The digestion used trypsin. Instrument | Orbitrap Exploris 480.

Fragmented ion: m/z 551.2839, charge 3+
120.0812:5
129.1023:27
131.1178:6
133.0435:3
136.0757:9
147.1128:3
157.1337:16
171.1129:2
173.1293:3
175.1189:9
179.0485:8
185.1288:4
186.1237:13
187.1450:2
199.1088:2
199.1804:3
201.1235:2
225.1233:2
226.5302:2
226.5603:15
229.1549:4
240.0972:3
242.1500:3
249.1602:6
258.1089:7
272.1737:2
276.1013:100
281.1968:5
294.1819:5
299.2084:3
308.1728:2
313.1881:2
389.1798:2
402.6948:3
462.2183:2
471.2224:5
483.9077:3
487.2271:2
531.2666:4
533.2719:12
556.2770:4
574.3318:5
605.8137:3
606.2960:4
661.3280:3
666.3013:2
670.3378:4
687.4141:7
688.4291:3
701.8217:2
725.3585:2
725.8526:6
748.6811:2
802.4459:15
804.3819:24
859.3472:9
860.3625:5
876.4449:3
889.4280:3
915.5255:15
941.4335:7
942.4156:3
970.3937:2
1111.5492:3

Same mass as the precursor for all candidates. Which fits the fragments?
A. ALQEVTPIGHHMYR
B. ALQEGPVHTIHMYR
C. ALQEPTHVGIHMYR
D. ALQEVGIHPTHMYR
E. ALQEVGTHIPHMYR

D (ALQEVGIHPTHMYR).

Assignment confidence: 99%
Identified fragments: 136.0757 is Imm-Y, 157.1337 is a(2), 175.1189 is y(1), 185.1288 is b(2), 308.1728 is int GIH, 313.1881 is b(3), 402.6948 is y(6)++, 462.2183 is y(7)-H2O++, 471.2224 is y(7)++, 556.2770 is y(9)++, 605.8137 is y(10)++, 661.3280 is y(11)-H2O++, 670.3378 is y(11)++, 725.3585 is y(12)-H2O++, 725.8526 is y(12)-NH3++, 804.3819 is y(6), 941.4335 is y(7), 1111.5492 is y(9)